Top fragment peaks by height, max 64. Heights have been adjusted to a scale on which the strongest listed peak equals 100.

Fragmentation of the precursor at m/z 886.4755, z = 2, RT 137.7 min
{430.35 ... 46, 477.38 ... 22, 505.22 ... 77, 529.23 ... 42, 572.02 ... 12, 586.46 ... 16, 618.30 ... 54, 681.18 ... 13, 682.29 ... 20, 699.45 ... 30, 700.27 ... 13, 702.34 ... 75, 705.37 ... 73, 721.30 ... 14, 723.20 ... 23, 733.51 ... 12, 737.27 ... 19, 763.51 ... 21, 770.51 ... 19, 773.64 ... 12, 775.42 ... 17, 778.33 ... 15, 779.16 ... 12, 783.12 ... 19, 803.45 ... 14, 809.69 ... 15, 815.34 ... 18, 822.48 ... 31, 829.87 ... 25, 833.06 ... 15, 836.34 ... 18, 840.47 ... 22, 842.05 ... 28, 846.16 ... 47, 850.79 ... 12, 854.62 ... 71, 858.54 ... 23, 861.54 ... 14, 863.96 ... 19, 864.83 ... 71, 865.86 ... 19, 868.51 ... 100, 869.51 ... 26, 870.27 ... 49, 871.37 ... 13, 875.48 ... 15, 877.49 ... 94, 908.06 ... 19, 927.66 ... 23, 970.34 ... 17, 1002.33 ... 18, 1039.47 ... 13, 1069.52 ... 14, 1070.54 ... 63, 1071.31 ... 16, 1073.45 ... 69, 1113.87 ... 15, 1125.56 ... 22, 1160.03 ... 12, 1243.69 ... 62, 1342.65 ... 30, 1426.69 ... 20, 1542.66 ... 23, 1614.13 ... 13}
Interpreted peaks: 702.34 -> y6+ | 1002.33 -> y9+ | 1073.45 -> y10+ | 1243.69 -> y12+ | 1342.65 -> y13+ | 430.35 -> b2+ | 529.23 -> b3+ | 586.46 -> b4+ | 699.45 -> b5+ | 770.51 -> b6+ | 1070.54 -> b9+ | 1426.69 -> b12+ | 877.49 -> parent-H2O++ | 700.27 -> b5+ iso1
Candidate: [TMT6plex]-SLVGIAGQDLNEGNR
Estimated confidence: high
Alternatives: none found
Chemical formula: C71[13C]4H127N22[15N]O26
Calculated monoisotopic mass: 1770.9427 Da
Precursor mass error: -3.5 ppm
Matched intensity: 32%
Cleavages seen: 7 of 14
Measured neutral mass: 1770.936 Da

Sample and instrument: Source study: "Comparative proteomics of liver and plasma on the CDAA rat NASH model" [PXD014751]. Sampled organism(s): Rattus norvegicus. The sample: strain: Han Wistar (RjHan:WI); time: 12 weeks on diet; diet: CDAA and CSAA animals mixed in one TMT plex. Enzymatic digestion was performed using trypsin. Fragmentation: CID; instrument: Orbitrap Fusion Lumos. Fragment masses are of low resolution, good to about 0.5 m/z.